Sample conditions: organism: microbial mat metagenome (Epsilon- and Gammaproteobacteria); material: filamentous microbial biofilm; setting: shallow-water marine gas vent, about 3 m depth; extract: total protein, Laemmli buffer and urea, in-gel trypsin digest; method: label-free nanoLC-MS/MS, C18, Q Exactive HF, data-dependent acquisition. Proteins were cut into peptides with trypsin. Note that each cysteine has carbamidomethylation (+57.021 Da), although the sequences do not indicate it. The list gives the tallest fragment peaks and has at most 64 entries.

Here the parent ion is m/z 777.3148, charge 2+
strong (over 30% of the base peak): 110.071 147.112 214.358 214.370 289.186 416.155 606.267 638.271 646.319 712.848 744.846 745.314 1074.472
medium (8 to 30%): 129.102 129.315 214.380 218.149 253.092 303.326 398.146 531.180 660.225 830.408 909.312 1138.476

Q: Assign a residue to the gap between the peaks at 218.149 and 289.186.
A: Difference 71.037, in line with alanine (A) (residue mass 71.037).

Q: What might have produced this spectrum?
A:
1. DYHDETM(+15.99)PMEAAK (99%)

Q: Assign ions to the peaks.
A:
m/z 110.071: Imm-H
m/z 129.102: y1-H2O
m/z 147.112: y1
m/z 218.149: y2
m/z 289.186: y3
m/z 398.146: b3-H2O
m/z 416.155: b3
m/z 531.180: b4
m/z 606.267: y11-CH4SO++
m/z 638.271: y11++
m/z 646.319: y6
m/z 660.225: b5
m/z 745.314: p-CH4SO++
m/z 830.408: y8-CH4SO
m/z 1074.472: y10-CH4SO
m/z 1138.476: y10

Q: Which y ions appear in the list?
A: y1, y2, y3, y6, y10 and y11.

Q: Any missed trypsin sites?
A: None present.

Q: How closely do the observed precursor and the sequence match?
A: Theory gives m/z 777.3160; the error is then -1.5 ppm.